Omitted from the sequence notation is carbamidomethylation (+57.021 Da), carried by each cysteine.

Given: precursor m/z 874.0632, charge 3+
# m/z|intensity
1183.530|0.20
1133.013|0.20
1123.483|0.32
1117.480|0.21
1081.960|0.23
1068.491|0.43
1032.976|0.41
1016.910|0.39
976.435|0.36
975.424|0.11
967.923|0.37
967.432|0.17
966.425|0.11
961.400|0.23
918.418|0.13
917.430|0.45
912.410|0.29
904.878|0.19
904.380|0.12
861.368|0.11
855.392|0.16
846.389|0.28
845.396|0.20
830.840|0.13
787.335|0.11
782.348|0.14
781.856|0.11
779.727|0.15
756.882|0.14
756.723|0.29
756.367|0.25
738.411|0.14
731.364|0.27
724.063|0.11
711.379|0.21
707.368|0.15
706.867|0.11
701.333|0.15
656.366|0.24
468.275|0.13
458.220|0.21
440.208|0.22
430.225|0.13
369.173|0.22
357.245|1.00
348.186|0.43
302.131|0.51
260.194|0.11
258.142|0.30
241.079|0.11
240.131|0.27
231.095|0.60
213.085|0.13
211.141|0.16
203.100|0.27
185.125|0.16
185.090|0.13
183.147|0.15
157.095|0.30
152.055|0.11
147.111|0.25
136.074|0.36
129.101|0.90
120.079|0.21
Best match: GVTEAIQNFSFRS[+79.9663]QEDMNEPLK
Certainty: moderate, 70%
Also possible: GVTEAIQNFS[+79.9663]FRSQEDMNEPLK (very low, 25%)
From protein: CLIP-associating protein 2 (CLASP2, O75122); Residues: 943-964; Precursor neutral mass: 2619.168 Da
Peak labels, taking the likeliest candidate: 120.08 is F immonium, 129.10 is a2, 147.11 is y1, 157.10 is b2, 183.15 is internal PL-CO, 185.13 is internal AI, 203.10 is internal TE-CO, 211.14 is internal PL, 213.09 is internal TE-H2O, 231.10 is internal TE, 240.13 is b3-H2O, 258.14 is b3, 260.19 is y2, 302.13 is internal TEA, 357.25 is y3, 369.17 is b4-H2O, 430.23 is a5, 440.21 is b5-H2O, 458.22 is b5, 468.28 is y4-H2O, 731.36 is y6, 781.86 is y13-H3PO4++, 782.35 is y13-H3PO4++ M+1, 787.34 is y12++, 830.84 is y13++, 846.39 is y7, 855.39 is y14-H3PO4++, 904.38 is y14++, 904.88 is y14++ M+1, 912.41 is y15-H3PO4++, 961.40 is y15++, 975.42 is y8, 976.44 is y16-H3PO4++, 1016.91 is y16-NH3++, 1032.98 is y17-H3PO4++, 1068.49 is y18-H3PO4++, 1081.96 is y17++, 1117.48 is y18++, 1133.01 is y19-H3PO4++, 1183.53 is y20-H3PO4++

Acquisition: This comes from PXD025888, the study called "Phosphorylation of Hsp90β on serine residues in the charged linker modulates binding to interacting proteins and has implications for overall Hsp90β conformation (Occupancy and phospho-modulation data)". Material from Homo sapiens was analysed. Which instrument? Orbitrap Fusion.